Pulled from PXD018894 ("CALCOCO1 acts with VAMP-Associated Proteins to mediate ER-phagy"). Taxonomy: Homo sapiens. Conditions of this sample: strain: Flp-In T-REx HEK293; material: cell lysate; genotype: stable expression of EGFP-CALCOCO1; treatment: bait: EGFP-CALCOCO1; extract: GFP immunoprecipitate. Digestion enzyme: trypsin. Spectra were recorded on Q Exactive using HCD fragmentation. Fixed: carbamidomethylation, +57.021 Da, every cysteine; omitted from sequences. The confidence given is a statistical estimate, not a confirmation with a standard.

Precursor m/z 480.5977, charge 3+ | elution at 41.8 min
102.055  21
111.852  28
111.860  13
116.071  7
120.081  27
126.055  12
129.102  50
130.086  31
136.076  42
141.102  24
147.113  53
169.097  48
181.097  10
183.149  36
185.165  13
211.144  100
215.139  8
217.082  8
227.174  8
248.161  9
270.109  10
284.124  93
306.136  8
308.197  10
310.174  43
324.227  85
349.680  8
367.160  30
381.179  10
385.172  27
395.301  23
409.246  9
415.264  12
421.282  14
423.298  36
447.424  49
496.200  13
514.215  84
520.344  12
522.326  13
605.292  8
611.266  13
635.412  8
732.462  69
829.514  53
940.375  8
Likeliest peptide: PADTEPPPLLVYK (prob. 99%)
Modified residues: none
Chemical formula: C68H106N14O20
Theoretical neutral mass: 1438.7708 Da
Error: +0.3 ppm
Share of listed intensity explained: 80%
Cleavages seen: 11 of 12
Protein match: Pre-mRNA-processing-splicing factor 8 (PRPF8, Q6P2Q9)
Position in protein: 942-954
Residues the ladder does not order: P1-A2
Ions assigned:
102.055 immonium E
129.102 y1-H2O
130.086 y1-NH3
136.076 immonium Y
141.102 a2
147.113 y1
169.097 b2
183.149 internal PL-CO
211.144 internal PL
217.082 internal DT
227.174 internal LL
284.124 b3
308.197 internal PPL
310.174 y2
324.227 internal PLL
367.160 b4-H2O
385.172 b4
409.246 y3
415.264 y7²⁺
421.282 internal PPLL
423.298 internal PLLV
496.200 b5-H2O
514.215 b5
522.326 y4
611.266 b6
635.412 y5
732.462 y6
829.514 y7